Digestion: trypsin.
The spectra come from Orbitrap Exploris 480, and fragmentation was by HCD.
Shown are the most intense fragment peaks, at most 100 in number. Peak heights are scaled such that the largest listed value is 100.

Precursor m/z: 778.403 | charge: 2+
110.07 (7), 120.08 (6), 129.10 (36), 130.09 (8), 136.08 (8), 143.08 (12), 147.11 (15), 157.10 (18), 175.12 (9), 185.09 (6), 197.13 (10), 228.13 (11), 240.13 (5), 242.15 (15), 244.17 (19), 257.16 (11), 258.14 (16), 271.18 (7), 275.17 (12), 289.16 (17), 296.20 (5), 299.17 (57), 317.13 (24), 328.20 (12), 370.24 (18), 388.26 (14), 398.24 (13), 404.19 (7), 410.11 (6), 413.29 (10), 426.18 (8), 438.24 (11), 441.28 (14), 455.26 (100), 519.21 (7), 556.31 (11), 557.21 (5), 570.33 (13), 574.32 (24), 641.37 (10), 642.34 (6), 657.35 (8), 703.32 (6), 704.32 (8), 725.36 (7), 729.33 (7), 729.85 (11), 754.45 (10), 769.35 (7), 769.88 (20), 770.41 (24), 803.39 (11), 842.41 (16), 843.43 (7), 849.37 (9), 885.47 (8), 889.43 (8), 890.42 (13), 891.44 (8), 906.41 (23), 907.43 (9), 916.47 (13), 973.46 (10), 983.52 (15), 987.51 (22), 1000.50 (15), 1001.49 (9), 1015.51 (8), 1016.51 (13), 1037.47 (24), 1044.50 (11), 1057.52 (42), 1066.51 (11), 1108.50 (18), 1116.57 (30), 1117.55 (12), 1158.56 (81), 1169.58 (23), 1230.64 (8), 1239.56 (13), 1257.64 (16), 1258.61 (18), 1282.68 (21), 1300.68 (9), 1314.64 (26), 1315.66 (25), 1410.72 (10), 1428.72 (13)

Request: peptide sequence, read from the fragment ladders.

Precursor neutral mass is 1554.791 Da (m/z 778.403, charge state 2+).

y ions, from the C-terminus, starting at water plus a proton (19.018):
y1 147.11: +128.09 = K
y? 455.26: +308.15 = residues left unassigned
y? 657.35: +202.09 = a gap that may be A + M, or T + T (this step gives no order)
y? 885.47: +228.12 = a gap that may be D + L/I, or E + V (this step gives no order)
y? 1057.52: +172.05 = a gap that may be D + G (this step gives no order)
y? 1158.56: +101.04 = T
y? 1257.64: +99.08 = V
The whole peptide (MH+) lies 298.16 above the last y ion, matching residues left unassigned

The b series is read from the N-terminus and starts from a proton (1.007):
b2 143.08: +142.07 = perhaps A + A
b3 242.15: +99.07 = V
b4 299.17: +57.02 = G
b5 398.24: +99.07 = V
b7 556.31: +158.07 = a gap that may be A + S, or G + T (this step gives no order)
b? 1000.50: +444.19 = residues left unassigned

From b 556.31, y 1057.52 and the neutral mass: 57.02 = G
From b 556.31, y 885.47 and the neutral mass: 115.03 = perhaps D
From b 1000.50, y 657.35 and the neutral mass: 101.04 = T
From b 1000.50, y 455.26 and the neutral mass: 101.05 = T

What the steps support is {142.07}VGVTG{115.03}{228.12}TT{308.15}K; they leave the rest open.

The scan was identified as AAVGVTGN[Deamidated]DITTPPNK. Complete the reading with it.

The gap of 142.07 is AA, calculated 142.074.
The gap of 115.03 is N[Deamidated], calculated 115.027.
The gap of 228.12 is DI, calculated 228.111.
The gap of 308.15 is PPN, calculated 308.148.
Whole peptide: calculated 1554.789 Da, measured 1554.791.

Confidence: 98%
Marked peaks: 147.11 is y1 | 455.26 is y4 | 657.35 is y6 | 885.47 is y8 | 1057.52 is y10 | 1158.56 is y11 | 1257.64 is y12 | 1314.64 is y13 | 143.08 is b2 | 242.15 is b3 | 299.17 is b4 | 398.24 is b5 | 556.31 is b7 | 1000.50 is b11 | 129.10 is y1-H2O | 130.09 is y1-NH3 | 438.24 is y4-NH3 | 769.35 is b9-NH3 | 271.18 is a4 | 370.24 is a5 | 769.88 is precursor-NH3(2+) | 228.13 is internal AVG | 240.13 is internal GVT-H2O | 258.14 is internal GVT